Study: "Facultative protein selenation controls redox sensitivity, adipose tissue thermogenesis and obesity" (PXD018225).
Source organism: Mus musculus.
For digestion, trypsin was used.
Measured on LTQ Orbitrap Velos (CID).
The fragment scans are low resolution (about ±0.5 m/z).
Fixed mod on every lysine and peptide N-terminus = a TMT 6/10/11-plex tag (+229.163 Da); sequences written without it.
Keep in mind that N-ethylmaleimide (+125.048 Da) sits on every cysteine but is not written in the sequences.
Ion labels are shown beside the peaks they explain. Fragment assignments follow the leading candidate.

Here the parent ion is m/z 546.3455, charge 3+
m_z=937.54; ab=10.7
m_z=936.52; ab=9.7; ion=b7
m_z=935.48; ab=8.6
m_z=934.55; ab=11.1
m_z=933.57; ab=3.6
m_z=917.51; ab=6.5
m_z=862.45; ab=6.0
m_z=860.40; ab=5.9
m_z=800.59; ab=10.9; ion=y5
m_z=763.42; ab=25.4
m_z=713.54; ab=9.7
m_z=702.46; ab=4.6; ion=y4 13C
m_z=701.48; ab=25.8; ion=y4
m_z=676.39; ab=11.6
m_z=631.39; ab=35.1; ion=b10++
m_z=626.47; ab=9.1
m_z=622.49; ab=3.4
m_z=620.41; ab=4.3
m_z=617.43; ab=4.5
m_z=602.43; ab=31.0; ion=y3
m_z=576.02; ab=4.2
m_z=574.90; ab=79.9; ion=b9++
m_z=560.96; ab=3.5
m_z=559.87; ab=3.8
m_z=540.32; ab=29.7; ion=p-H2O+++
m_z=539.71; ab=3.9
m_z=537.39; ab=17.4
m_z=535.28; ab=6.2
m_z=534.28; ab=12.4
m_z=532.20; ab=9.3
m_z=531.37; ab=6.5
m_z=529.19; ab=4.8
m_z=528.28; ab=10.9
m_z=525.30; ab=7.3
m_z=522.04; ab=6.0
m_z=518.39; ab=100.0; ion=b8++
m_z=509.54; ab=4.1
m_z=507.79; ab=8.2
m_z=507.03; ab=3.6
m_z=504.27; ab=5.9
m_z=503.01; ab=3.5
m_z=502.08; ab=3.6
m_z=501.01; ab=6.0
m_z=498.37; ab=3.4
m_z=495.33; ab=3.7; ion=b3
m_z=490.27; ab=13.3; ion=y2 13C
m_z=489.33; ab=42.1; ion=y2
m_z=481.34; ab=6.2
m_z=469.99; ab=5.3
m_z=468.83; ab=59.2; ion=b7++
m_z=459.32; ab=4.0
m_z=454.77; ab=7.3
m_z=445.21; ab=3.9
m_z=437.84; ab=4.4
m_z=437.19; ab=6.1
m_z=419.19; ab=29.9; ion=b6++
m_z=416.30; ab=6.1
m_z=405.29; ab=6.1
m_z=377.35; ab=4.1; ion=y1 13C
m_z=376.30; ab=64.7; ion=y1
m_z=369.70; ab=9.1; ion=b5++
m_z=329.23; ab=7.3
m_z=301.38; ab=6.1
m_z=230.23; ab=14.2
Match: AGHDQVVVLLK
Conf.: 0.99
Modified residues: only the fixed ones; Calculated monoisotopic mass: 1636.0078 Da; Precursor mass error: +4.2 ppm; Intensity explained: 62%; Backbone bonds with an ion: 7 of 10; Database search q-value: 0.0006; From protein: Cytochrome b-245 chaperone 1 (Cybc1, Q3TYS2); Protein positions: 95-105; Precursor neutral mass: 1636.015 Da; Residues whose order the peaks leave open: A1-H3, D4-Q5